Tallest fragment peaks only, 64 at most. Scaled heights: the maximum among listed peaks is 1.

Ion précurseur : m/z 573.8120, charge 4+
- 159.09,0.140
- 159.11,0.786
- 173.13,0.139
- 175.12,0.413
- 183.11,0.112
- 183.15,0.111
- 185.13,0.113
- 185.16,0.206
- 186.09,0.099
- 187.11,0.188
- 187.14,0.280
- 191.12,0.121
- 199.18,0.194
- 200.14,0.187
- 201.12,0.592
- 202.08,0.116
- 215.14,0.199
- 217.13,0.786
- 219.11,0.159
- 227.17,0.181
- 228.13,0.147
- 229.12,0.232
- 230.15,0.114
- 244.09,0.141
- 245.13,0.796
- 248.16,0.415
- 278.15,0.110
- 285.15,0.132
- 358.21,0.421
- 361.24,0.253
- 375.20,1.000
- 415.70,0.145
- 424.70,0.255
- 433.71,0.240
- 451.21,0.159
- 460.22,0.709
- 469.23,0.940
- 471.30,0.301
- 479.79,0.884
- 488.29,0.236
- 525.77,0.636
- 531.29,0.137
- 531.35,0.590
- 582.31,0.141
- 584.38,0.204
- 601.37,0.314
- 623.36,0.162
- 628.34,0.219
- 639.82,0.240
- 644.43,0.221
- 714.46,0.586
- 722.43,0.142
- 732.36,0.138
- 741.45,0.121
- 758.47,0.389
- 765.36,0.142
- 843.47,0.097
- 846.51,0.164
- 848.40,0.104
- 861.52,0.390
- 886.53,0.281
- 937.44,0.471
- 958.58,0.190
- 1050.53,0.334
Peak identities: 248.16 y2, 361.24 y3, 531.35 y5, 644.43 y6, 758.47 y7, 886.53 y9, 765.36 b7, 433.71 b8 2+, 937.44 b9, 469.23 b9 2+, 1050.53 b10, 525.77 b10 2+, 582.31 b11 2+, 639.82 b12 2+, 732.36 b14 2+, 230.15 y2-H2O, 741.45 y7-NH3, 848.40 b8-H2O, 424.70 b8-H2O 2+, 460.22 b9-H2O 2+, 285.15 int NLG
Peptide call: EGHRDVATALLDQGANLGIITK
Conf.: secure, 99%
Runners-up: none
Modifications: none | Chemical formula: C98H166N30O33 | Bond coverage: 13 of 21 | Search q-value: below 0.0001 | Protein match: Ankyrin 3 (ANK3, A0A671XW42) | Residues: 452-473 | Taxon: Sparus aurata | Precursor neutral mass: 2291.219 Da

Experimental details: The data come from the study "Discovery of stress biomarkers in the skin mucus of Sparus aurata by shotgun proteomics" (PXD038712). Sample origin: Sparus aurata. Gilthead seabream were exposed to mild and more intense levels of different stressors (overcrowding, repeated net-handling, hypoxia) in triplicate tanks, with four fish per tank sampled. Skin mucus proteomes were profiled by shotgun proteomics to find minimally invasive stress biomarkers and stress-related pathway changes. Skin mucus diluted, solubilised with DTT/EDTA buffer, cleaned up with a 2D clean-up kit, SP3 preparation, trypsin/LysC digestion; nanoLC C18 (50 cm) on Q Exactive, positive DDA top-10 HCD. Recorded for this sample: material: skin mucus; treatment: hypoxia. Digestion of the proteins employed trypsin. Measured on Q Exactive.